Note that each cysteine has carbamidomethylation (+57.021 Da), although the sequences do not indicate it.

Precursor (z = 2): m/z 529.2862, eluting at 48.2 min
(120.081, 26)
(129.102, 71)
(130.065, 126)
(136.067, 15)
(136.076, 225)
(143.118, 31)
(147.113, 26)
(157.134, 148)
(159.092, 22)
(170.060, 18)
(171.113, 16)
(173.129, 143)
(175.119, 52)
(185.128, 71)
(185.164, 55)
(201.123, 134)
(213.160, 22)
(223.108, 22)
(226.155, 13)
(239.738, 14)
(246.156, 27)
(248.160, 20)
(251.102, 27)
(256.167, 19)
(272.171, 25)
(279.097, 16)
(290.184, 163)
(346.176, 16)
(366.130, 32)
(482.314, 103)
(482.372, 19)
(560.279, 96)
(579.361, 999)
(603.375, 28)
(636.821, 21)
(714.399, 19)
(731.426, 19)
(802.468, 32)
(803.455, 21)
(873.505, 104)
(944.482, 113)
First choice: ISYDPPLPR (0.99)
Modifications: none | Explained intensity: 62% | Backbone bonds with an ion: 5 of 8 | Order taken from the database: Y3-D4, P5-L7
Assignments: {"136.076": "imm(Y)", "173.129": "a2", "175.119": "y1", "201.123": "b2", "223.108": "int SY-CO", "251.102": "int SY", "272.171": "y2", "279.097": "int YD", "290.184": "y5^2", "346.176": "b3-H2O", "366.130": "int SYD", "579.361": "y5", "944.482": "y8"}

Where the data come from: The digest was prepared with trypsin. Recorded with HCD fragmentation (instrument: Q Exactive).